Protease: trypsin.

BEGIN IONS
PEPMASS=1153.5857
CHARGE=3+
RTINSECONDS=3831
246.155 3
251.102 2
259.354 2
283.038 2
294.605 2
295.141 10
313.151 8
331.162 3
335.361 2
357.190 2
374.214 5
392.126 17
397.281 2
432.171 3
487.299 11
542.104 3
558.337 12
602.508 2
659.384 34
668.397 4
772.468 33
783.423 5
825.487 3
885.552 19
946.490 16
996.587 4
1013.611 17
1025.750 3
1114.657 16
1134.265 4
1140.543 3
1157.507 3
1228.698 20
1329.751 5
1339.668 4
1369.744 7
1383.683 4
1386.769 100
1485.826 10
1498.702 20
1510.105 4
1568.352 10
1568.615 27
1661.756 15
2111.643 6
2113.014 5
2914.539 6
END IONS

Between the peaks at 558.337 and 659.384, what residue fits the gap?
The gap amounts to 101.047; the matching residue is threonine (T) at residue mass 101.048.

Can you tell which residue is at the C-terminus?
R, that is, arginine.

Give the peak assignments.
246.155 y2 +AR, 374.214 y3 +Q, 487.299 y4 +L, 558.337 y5 +A, 659.384 y6 +T, 772.468 y7 +I, 885.552 y8 +L, 1013.611 y9 +Q, 1114.657 y10 +T, 1228.698 y11 +N, 1329.751 y12 +T, 1386.769 y13 +G, 1485.826 y14 +V, 1157.507 b10, 1383.683 b12 +II, 1498.702 b13 +D, 1661.756 b14 +Y, 357.190 y3-NH3, 996.587 y9-NH3, 1369.744 y13-NH3, 251.102 int(SY), 295.141 int(PNT-H2O), 313.151 int(PNT), 668.397 int(PDKTII)

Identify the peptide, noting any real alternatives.
TSYSYNPDKTIIDYPNTVGTNTQLITALQAR (0.99)

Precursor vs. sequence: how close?
m/z (calc) = 1153.5861; error = -0.4 ppm.

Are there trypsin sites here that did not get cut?
1 skipped, after K9.

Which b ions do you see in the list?
b10, b12, b13 and b14.

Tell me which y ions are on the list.
y2, y3, y4, y5, y6, y7, y8, y9, y10, y11, y12, y13 and y14.